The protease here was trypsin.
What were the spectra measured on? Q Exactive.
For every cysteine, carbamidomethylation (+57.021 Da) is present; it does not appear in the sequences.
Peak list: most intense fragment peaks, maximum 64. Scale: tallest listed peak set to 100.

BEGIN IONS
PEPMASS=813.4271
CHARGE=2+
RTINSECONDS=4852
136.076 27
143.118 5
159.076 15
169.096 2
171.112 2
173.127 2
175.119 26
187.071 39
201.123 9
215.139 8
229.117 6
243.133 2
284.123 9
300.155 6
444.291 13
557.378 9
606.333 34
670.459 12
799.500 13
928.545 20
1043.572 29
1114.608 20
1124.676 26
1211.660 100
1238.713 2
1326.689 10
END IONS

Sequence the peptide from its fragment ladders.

The precursor m/z of 813.4271 at charge 2+ translates to a neutral mass of 1624.840 Da.

y series read C-terminus first; origin at water plus a proton (19.018):
y1 175.119: +156.101 = R
y? 444.291: +269.172 = a gap consistent with L/I + R
y? 557.378: +113.087 = L/I
y? 670.459: +113.081 = L/I
y? 799.500: +129.041 = E
y? 928.545: +129.045 = E
y? 1043.572: +115.027 = D
y? 1114.608: +71.036 = A
y? 1211.660: +97.052 = P
y? 1326.689: +115.029 = D
Between the last y ion and the whole peptide (MH+): 299.16 = a gap consistent with L/I + W

The b ions, taken from the N-terminus, build up from a proton (1.007):
b? 187.071: +186.064 = a gap consistent with W, or A + D, or E + G
b? 300.155: +113.084 = L/I

Combined: [186.064]LDPADEELL[269.172]R. These steps give only the mass of each gap. I and L are not distinguished.

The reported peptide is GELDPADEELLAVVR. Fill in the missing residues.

186.064 Da is GE, whose residues add up to 186.064.
269.172 Da is AVV, whose residues add up to 269.174.
Total: 1624.831 Da calculated, 1624.840 Da from the precursor.

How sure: 99%
Marked peaks:
y11: 1211.660
b2: 187.071
y11²⁺: 606.333
y9: 1043.572
y1: 175.119
y10: 1114.608
y8: 928.545
a2: 159.076
y4: 444.291
y7: 799.500
y6: 670.459
y12: 1326.689
int(LD-CO): 201.123
int(DPA): 284.123
y5: 557.378
int(EL-CO): 215.139
int(LD): 229.117
b3: 300.155
int(AV-CO): 143.118
int(PA): 169.096
int(AV): 171.112
int(EL): 243.133